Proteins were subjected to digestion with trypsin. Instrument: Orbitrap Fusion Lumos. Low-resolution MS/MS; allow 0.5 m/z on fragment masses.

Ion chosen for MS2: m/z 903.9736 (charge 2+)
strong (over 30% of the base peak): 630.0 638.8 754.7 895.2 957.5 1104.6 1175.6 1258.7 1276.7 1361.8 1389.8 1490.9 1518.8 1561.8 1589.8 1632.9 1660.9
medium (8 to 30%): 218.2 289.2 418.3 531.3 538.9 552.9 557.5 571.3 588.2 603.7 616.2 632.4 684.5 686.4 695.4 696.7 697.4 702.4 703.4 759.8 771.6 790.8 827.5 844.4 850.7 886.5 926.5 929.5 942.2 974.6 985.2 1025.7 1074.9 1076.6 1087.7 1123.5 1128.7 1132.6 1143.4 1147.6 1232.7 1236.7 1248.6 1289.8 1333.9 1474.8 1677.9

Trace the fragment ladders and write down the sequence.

The precursor appears at m/z 903.9736 with charge 2+; its neutral mass is 1805.933 Da.

y ladder from the C-terminus, baseline water + proton = 19.018:
y2 218.2: +199.2 = possibly A + K/Q (order not shown)
y3 289.2: +71.0 = A
y4 418.3: +129.1 = E
y5 531.3: +113.0 = L/I
y6 632.4: +101.1 = T
y7 703.4: +71.0 = A
y 1123.5: +420.1 = a stretch that the mass alone does not identify
y 1236.7: +113.2 = L/I
Last y -> MH+ (whole peptide): 570.2 = a stretch that the mass alone does not identify

Reading from the N-terminal end, the b series starts at a proton (1.007):
b 571.3: +570.3 = a stretch that the mass alone does not identify
b 684.5: +113.2 = L/I
b 844.4: +159.9 = C(+57.02)
b 957.5: +113.1 = L/I
b 1104.6: +147.1 = F
b 1175.6: +71.0 = A
b 1276.7: +101.1 = T
b 1389.8: +113.1 = L/I
b 1518.8: +129.0 = E
b 1589.8: +71.0 = A
b 1660.9: +71.1 = A
From the final b ion to the full peptide (MH+, water subtracted): 128.0 = K/Q

Result: {570.3}LC[Carbamidomethyl]LFATLEAA(K/Q), incomplete where a mass is shown. Leu and Ile weigh the same, so both are written L.

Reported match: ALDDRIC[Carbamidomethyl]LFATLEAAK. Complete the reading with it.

570.3: ALDDR, 570.276 by calculation
Its calculated mass is 1805.935 Da, and the precursor gives 1805.933.

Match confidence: 0.99
Peak annotations: 218.2 y2, 289.2 y3, 418.3 y4, 531.3 y5, 552.9 b9++, 571.3 b5, 632.4 y6, 638.8 b11++, 684.5 b6, 686.4 y7-NH3, 695.4 b12++, 703.4 y7, 754.7 y13++, 827.5 b7-NH3, 844.4 b7, 895.2 precursor-H2O++, 929.5 a8, 957.5 b8, 1076.6 a9, 1087.7 b9-NH3, 1104.6 b9, 1123.5 y10, 1147.6 a10, 1175.6 b10, 1236.7 y11, 1258.7 b11-H2O, 1276.7 b11, 1389.8 b12, 1490.9 y13-NH3 or a13, 1518.8 b13, 1589.8 b14, 1660.9 b15